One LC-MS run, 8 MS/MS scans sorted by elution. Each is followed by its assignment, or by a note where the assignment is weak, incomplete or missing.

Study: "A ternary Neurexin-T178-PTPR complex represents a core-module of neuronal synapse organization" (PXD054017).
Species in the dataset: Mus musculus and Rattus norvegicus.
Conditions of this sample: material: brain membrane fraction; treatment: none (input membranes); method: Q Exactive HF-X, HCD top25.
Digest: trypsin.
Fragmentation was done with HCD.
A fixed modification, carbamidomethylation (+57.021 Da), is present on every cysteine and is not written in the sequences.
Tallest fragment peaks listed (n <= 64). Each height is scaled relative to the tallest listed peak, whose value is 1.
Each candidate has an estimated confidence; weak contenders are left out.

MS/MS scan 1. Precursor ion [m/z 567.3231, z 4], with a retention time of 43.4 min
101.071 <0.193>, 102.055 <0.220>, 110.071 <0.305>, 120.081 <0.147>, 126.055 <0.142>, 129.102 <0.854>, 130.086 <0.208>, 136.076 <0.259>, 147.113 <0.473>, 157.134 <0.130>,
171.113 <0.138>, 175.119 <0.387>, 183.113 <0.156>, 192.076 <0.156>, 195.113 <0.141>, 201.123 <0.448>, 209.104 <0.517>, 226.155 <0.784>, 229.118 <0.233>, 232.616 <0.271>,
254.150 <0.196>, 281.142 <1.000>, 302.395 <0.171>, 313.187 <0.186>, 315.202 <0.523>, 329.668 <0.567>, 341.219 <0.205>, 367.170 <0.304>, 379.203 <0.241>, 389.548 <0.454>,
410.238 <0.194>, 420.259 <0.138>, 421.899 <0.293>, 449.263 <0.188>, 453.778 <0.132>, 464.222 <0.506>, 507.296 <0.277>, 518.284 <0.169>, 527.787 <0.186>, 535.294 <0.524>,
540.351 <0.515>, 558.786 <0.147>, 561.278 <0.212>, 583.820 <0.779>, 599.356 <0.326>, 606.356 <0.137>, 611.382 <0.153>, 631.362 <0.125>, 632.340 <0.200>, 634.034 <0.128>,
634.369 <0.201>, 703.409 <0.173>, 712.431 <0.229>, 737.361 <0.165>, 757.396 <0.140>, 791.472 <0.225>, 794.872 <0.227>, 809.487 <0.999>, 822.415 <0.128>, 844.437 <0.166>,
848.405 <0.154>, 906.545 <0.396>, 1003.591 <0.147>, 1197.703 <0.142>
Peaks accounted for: 147.113 (y1), 315.202 (y3), 540.351 (y5), 611.382 (y6), 712.431 (y7), 809.487 (y8), 906.545 (y9), 453.778 (y9^2+), 1003.591 (y10), 1197.703 (y12), 599.356 (y12^2+), 634.034 (y19^3+), 209.104 (b2), 367.170 (b4), 464.222 (b5), 232.616 (b5^2+), 561.278 (b6), 281.142 (b6^2+), 329.668 (b7^2+), 757.396 (b8), 379.203 (b8^2+), 844.437 (b9), 535.294 (b11^2+), 583.820 (b12^2+), 389.548 (b12^3+), 632.340 (b13^2+), 421.899 (b13^3+), 129.102 (y1-18), 130.086 (y1-17), 201.123 (y2-17), 791.472 (y8-18), 703.409 (y14-17^2+), 195.113 (PP internal), 226.155 (PK internal), 313.187 (SPK internal), 410.238 (SPKP internal), 420.259 (PKPP internal), 606.356 (PPVSPK internal), 110.071 (imm. H), 634.369 (y19^3+ 13C)
Sequence: AHGTPPPVSPKPPPPPTAPKPAK [confident, 99%]
Molecular formula: C106H168N28O27 | Measured neutral mass: 2265.263 Da

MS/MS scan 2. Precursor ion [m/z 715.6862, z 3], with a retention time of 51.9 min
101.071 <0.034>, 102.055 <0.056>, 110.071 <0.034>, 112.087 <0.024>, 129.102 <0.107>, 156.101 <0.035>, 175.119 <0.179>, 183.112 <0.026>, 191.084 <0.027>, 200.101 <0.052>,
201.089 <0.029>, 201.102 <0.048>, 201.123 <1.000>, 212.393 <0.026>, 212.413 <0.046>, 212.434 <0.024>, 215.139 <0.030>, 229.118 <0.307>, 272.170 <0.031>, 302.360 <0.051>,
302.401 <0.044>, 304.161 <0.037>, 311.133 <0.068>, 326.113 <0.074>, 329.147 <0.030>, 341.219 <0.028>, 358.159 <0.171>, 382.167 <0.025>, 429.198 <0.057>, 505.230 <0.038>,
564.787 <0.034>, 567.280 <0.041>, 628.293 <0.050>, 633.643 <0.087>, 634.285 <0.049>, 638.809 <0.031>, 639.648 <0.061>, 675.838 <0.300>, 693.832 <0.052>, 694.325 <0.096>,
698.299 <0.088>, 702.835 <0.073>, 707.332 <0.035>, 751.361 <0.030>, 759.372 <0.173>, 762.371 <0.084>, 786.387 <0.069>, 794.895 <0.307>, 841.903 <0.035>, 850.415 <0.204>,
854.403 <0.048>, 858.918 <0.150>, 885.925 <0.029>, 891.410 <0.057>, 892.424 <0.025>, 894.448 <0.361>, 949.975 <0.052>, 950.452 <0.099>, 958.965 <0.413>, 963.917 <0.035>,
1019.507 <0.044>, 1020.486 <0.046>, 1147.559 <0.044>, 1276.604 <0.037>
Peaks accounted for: 175.119 (y1), 505.230 (y4), 634.285 (y5), 762.371 (y6), 891.410 (y7), 1019.507 (y8), 1147.559 (y9), 1276.604 (y10), 638.809 (y10^2+), 702.835 (y11^2+), 759.372 (y12^2+), 794.895 (y13^2+), 858.918 (y14^2+), 894.448 (y15^2+), 958.965 (y16^2+), 639.648 (y16^3+), 229.118 (b2), 358.159 (b3), 429.198 (b4), 628.293 (b6), 693.832 (y11-18^2+), 694.325 (y11-17^2+), 786.387 (y13-17^2+), 850.415 (y14-17^2+), 885.925 (y15-17^2+), 949.975 (y16-18^2+), 950.452 (y16-17^2+), 201.123 (a2), 200.101 (AQ internal), 201.089 (EA internal), 311.133 (EAQ-18 internal), 329.147 (EAQ internal), 101.071 (imm. Q), 102.055 (imm. E), 112.087 (imm. R-17), 892.424 (y7 13C)
Sequence: DIEAQALQEQKEKEESNR [confident, 99%]
Molecular formula: C87H145N27O36 | Measured neutral mass: 2144.037 Da

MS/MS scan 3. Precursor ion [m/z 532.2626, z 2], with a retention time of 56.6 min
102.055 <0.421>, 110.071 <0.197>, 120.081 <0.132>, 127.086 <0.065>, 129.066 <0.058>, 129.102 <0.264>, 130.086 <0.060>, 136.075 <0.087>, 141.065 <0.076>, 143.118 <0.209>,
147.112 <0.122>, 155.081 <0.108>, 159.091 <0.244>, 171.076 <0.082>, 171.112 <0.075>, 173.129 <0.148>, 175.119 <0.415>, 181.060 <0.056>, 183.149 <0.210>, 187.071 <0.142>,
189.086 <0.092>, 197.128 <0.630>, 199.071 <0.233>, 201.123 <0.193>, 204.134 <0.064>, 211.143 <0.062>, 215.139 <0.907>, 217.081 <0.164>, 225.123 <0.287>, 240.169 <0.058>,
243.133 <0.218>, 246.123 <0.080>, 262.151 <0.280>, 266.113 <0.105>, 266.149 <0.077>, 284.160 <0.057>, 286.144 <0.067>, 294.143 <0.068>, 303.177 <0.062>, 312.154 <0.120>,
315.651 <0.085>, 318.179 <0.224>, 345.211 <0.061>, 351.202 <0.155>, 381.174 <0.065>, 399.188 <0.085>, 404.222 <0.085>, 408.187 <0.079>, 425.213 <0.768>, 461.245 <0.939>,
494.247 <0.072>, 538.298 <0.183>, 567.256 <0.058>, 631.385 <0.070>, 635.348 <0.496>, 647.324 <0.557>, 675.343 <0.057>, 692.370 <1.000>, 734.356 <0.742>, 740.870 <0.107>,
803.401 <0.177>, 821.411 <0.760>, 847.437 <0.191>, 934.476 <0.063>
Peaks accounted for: 175.119 (y1), 303.177 (y2), 404.222 (y3), 461.245 (y4), 647.324 (y5), 734.356 (y6), 847.437 (y7), 934.476 (y8), 217.081 (b2), 315.651 (y5-17^2+), 199.071 (b2-18), 312.154 (b3-18), 399.188 (b4-18), 102.055 (a1), 189.086 (a2), 159.091 (imm. W)
Sequence: ESLSWGTQR [confident, 99%]
Molecular formula: C45H70N14O16 | Measured neutral mass: 1062.511 Da

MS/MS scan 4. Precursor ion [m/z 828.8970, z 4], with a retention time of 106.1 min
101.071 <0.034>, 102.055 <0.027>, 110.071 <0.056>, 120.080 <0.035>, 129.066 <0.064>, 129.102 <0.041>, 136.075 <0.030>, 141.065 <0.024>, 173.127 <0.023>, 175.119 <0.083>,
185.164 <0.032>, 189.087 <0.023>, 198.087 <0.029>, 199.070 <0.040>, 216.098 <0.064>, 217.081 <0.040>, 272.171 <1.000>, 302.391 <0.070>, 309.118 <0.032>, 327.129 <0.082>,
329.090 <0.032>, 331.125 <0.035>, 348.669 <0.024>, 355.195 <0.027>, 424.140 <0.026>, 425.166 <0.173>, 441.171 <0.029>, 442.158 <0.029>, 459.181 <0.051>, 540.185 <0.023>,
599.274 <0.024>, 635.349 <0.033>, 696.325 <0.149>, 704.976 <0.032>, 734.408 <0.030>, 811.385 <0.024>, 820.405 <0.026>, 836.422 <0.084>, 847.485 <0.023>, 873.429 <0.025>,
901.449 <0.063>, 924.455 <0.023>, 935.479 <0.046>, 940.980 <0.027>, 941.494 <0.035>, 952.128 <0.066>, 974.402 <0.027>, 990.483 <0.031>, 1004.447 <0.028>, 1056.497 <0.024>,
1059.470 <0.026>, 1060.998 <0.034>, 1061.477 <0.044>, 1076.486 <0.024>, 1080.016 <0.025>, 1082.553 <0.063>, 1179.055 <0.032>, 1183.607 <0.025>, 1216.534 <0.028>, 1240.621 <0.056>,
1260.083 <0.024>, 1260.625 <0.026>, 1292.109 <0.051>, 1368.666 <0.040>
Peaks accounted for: 175.119 (y1), 272.171 (y2), 599.274 (y5), 696.325 (y6), 348.669 (y6^2+), 974.402 (y8), 1216.534 (y10), 1004.447 (y18^2+), 1060.998 (y19^2+), 1179.055 (y21^2+), 952.128 (y26^3+), 129.066 (b2), 216.098 (b3), 459.181 (b5), 198.087 (b3-18), 327.129 (b4-18), 441.171 (b5-18), 442.158 (b5-17), 1076.486 (b11-17), 101.071 (a2), 189.087 (SE-28 internal), 199.070 (SE-18 internal), 217.081 (SE internal), 331.125 (SEN internal), 425.166 (PPDD internal), 635.349 (PSISLH internal), 102.055 (imm. E), 110.071 (imm. H)
Sequence: AGSENPSISLHVIGLNGPTHDLEM(ox)MPPDDPR [possible, 45%] / AGSENPSISLHVIGLNGPTHDLEMM(ox)PPDDPR [possible, 45%]
The fragments leave the site open.
Measured neutral mass: 3311.559 Da

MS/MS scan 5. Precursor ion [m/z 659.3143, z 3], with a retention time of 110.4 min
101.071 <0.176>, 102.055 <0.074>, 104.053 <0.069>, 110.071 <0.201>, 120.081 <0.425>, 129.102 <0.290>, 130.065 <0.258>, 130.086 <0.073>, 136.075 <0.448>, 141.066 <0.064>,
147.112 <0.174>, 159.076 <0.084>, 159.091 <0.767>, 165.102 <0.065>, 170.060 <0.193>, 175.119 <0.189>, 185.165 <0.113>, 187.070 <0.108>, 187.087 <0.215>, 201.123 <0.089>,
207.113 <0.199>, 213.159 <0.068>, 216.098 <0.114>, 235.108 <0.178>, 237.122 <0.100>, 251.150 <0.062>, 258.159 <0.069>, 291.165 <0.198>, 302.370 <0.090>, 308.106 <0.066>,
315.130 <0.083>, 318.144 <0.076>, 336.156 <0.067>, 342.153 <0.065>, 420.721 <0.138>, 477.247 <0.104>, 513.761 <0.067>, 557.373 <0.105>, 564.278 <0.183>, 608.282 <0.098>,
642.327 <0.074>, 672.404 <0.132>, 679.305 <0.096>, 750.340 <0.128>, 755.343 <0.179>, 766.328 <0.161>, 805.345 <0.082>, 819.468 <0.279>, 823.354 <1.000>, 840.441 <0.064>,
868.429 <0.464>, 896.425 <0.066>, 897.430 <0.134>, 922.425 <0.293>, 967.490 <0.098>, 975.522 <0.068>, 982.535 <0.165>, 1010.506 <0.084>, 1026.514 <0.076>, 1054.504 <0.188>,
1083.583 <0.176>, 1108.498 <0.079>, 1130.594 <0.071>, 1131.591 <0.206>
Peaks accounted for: 147.112 (y1), 291.165 (y3), 477.247 (y4), 564.278 (y5), 679.305 (y6), 766.328 (y7), 823.354 (y8), 922.425 (y9), 1108.498 (y10), 187.070 (b2), 315.130 (b3), 608.282 (b6), 755.343 (b7), 868.429 (b8), 1054.504 (b9), 750.340 (b14^2+), 129.102 (y1-18), 130.086 (y1-17), 805.345 (y8-18), 159.076 (a2), 840.441 (a8), 1026.514 (a9), 342.153 (GHF internal), 101.071 (imm. Q), 110.071 (imm. H), 120.081 (imm. F), 159.091 (imm. W)
Sequence: ADQVGHFLWVGSDSWGSK [confident, 99%]
Molecular formula: C90H126N24O27 | Measured neutral mass: 1974.921 Da

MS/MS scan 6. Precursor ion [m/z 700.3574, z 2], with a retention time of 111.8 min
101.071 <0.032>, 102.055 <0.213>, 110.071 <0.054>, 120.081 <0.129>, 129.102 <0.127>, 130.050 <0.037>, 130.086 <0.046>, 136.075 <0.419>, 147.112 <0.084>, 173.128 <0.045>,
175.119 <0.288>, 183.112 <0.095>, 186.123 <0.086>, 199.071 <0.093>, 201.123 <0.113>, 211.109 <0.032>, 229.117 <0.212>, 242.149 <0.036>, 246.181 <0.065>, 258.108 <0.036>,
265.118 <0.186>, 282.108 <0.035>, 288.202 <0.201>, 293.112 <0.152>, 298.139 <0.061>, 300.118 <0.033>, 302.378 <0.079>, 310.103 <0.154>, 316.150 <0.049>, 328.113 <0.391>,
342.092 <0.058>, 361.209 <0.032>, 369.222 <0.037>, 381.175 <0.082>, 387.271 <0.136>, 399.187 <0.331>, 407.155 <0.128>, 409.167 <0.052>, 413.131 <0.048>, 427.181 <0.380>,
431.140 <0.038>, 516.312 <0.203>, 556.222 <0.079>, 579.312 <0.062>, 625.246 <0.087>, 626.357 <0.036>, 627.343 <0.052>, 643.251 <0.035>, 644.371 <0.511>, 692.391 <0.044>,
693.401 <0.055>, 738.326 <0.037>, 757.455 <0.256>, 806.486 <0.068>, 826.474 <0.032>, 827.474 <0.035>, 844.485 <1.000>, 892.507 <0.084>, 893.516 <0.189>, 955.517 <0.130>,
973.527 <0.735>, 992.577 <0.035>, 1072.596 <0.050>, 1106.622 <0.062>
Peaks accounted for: 175.119 (y1), 288.202 (y2), 387.271 (y3), 516.312 (y4), 644.371 (y5), 757.455 (y6), 844.485 (y7), 973.527 (y8), 1072.596 (y9), 199.071 (b2), 328.113 (b3), 427.181 (b4), 556.222 (b5), 643.251 (b6), 626.357 (y5-18), 627.343 (y5-17), 826.474 (y7-18), 955.517 (y8-18), 310.103 (b3-18), 409.167 (b4-18), 625.246 (b6-18), 738.326 (b7-18), 300.118 (a3), 399.187 (a4), 173.128 (SI-28 internal), 183.112 (SI-18 internal), 201.123 (SI internal), 211.109 (EV-18 internal), 229.117 (EV internal), 242.149 (IQ internal), 258.108 (QE internal), 298.139 (SEV-18 internal), 316.150 (SEV internal), 101.071 (imm. Q), 102.055 (imm. E)
Sequence: (pyro)-QSEVESIQEVLR [confident, 99%]
Molecular formula: C59H98N16O23 | Measured neutral mass: 1398.700 Da
Likely also present: YENVSILFADVK/2 at m/z 699.37, with 147.112 (y1), 246.181 (y2), 293.112 (b2), 361.209 (y3), 407.155 (b3), 579.312 (y5), 692.391 (y6), 892.507 (y8)

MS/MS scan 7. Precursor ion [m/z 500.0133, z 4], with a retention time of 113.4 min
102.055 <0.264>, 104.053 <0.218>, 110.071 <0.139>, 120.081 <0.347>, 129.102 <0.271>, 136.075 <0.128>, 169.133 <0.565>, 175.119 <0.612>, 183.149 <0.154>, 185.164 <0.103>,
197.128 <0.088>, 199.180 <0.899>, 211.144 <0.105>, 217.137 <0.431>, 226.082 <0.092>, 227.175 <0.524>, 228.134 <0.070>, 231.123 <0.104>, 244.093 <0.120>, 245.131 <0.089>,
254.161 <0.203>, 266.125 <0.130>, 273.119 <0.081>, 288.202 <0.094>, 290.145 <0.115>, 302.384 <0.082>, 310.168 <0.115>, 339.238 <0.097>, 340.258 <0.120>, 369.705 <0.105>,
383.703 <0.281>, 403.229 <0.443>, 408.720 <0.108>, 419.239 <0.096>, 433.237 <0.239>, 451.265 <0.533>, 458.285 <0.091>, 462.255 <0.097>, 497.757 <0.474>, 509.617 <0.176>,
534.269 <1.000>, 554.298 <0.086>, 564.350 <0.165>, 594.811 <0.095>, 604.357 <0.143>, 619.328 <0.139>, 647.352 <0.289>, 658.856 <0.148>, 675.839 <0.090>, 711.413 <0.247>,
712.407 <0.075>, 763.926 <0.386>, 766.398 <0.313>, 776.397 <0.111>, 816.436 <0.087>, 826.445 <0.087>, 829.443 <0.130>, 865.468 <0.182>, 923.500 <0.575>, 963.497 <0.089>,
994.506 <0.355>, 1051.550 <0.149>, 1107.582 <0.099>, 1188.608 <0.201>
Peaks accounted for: 175.119 (y1), 290.145 (y2), 403.229 (y3), 534.269 (y4), 647.352 (y5), 776.397 (y6), 254.161 (b2), 619.328 (b5), 310.168 (b5^2+), 766.398 (b6), 383.703 (b6^2+), 865.468 (b7), 433.237 (b7^2+), 994.506 (b8), 497.757 (b8^2+), 1107.582 (b9), 554.298 (b9^2+), 675.839 (b11^2+), 273.119 (y2-17), 217.137 (LM-28 internal), 226.082 (NE-18 internal), 228.134 (LN internal), 244.093 (NE internal), 245.131 (LM internal), 102.055 (imm. E), 104.053 (imm. M), 110.071 (imm. H), 120.081 (imm. F)
Sequence: RPHEVFVELNELMLDR [confident, 99%]
Molecular formula: C88H141N25O26S | Measured neutral mass: 1996.024 Da
Likely also present: LLLMPLKHQPDFIYLR/4 at m/z 500.04, with 227.175 (b2), 288.202 (y2), 340.258 (b3), 451.265 (y3), 564.350 (y4), 711.413 (y5), 826.445 (y6), 923.500 (y7), 1051.550 (y8), 1188.608 (y9)

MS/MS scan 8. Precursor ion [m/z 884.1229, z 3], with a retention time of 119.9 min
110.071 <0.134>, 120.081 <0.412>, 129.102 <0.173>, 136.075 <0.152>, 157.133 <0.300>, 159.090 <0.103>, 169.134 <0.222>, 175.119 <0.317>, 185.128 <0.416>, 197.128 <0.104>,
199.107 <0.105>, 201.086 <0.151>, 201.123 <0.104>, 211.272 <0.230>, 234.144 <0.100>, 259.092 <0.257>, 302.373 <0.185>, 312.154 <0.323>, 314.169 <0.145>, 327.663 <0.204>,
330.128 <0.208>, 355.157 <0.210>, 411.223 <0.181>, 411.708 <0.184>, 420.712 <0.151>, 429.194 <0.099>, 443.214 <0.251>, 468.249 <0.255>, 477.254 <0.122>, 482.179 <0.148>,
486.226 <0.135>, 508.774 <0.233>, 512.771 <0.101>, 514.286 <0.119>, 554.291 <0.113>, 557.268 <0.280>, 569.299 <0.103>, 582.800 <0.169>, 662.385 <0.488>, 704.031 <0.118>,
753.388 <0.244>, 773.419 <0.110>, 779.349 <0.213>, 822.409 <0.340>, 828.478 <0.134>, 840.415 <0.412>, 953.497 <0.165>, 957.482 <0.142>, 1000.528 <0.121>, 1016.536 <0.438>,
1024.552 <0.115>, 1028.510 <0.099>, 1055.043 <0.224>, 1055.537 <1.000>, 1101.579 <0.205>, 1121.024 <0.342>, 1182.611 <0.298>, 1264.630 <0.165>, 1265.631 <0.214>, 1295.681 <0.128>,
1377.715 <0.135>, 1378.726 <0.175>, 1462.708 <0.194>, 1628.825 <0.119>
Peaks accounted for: 175.119 (y1), 828.478 (y6), 1000.528 (y8), 1101.579 (y9), 1264.630 (y10), 1377.715 (y11), 1055.043 (y18^2+), 185.128 (b2), 314.169 (b3), 443.214 (b4), 157.133 (a2), 312.154 (PVD internal), 330.128 (AEE internal), 411.223 (VPVD internal), 429.194 (AEEV internal), 569.299 (PVDVAS internal), 110.071 (imm. H), 120.081 (imm. F), 136.075 (imm. Y), 1265.631 (y10 13C), 1378.726 (y11 13C)
Sequence: LAEEVPVDVASYLYTGDFHQLKR [probable, 90%]
Molecular formula: C121H184N30O37 | Protein match: Metabotropic glycine receptor (Gpr158, Q8C419) | Location: 74-96 | Measured neutral mass: 2649.347 Da
Likely also present: DRVDAPVSLATGIPCSHPSIPDSFPEQPAFLSK/4 at m/z 884.70, with 234.144 (y2), 486.226 (b4), 557.268 (b5), 662.385 (y6), 753.388 (b7), 840.415 (b8), 953.497 (b9), 1016.536 (y9), 1024.552 (b10), 1182.611 (b12), 1295.681 (b13), 1462.708 (y13)